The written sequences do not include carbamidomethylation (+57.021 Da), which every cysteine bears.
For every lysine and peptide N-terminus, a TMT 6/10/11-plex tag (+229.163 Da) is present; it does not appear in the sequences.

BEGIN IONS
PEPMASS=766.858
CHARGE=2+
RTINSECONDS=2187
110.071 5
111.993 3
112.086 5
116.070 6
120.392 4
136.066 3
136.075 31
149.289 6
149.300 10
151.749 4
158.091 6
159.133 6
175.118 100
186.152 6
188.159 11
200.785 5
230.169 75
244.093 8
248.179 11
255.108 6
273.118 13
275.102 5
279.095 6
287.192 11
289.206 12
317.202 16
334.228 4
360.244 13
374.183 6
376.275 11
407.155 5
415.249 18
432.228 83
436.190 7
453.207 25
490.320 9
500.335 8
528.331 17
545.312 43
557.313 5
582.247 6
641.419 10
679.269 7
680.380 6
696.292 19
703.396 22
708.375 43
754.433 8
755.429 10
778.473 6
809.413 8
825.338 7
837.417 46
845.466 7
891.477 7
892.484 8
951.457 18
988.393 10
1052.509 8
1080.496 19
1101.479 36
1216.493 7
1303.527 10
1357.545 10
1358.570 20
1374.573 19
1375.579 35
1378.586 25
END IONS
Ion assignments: 175.118 -> y1, 453.207 -> y3, 582.247 -> y4, 696.292 -> y5, 825.338 -> y6, 988.393 -> y7, 1101.479 -> y8, 1216.493 -> y9, 317.202 -> b1, 432.228 -> b2, 545.312 -> b3, 708.375 -> b4, 837.417 -> b5, 951.457 -> b6, 1080.496 -> b7, 1358.570 -> b9, 158.091 -> y1-NH3, 273.118 -> y2-NH3, 679.269 -> y5-NH3, 289.206 -> a1, 680.380 -> a4, 1052.509 -> a7, 244.093 -> EN internal, 279.095 -> YD internal, 407.155 -> YEN internal, 112.086 -> imm. R-NH3, 136.075 -> imm. Y, 230.169 -> intact tag
Peptide matches: {"SDLYENEYDR": 0.99}
Chemical formula: C63[13C]4H98N15[15N]O25
Theoretical neutral mass: 1531.6994 Da
Intensity explained: 64%
Backbone bonds with an ion: 8 of 9
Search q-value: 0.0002
Precursor neutral mass: 1531.701 Da

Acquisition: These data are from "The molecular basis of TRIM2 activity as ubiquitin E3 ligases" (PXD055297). Species listed for the study: Homo sapiens and Mus musculus. Recorded for this sample: method: TMT isobaric labelling, high pH reversed-phase fractionation, nanoLC-MS/MS DDA; fraction: fraction 3. Cleaved with trypsin. The experiment used HCD for fragmentation.